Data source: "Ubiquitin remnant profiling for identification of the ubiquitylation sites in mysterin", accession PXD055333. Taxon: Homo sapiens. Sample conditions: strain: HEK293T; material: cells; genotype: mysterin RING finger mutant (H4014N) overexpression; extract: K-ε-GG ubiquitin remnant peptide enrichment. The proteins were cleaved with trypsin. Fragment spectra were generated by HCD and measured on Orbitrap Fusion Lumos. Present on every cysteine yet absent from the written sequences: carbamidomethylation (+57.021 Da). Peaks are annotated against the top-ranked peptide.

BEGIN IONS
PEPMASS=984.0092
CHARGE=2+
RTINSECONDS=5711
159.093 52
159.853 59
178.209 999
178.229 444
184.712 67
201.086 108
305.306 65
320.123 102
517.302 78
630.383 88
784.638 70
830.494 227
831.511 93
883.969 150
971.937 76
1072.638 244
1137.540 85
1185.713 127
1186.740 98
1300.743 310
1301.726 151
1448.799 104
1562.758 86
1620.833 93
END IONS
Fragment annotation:
y4	517.302
y5	630.383
y7	830.494
y8	1072.638
y9	1185.713
y10	1300.743
y14 2+	883.969
b2	201.086
b9	1137.540
int FGD	320.123
Leading candidate: AEFGDFDIK[GG]TVLQEIK
ID confidence: fairly confident, 90%
Chemical formula: C89H139N21O29; Calculated mass: 1966.0048 Da; Share of listed intensity explained: 38%; Cleavages seen: 7 of 15; Protein match: PHD finger protein 6 (PHF6, Q8IWS0); Species: Homo sapiens; Measured neutral mass: 1966.004 Da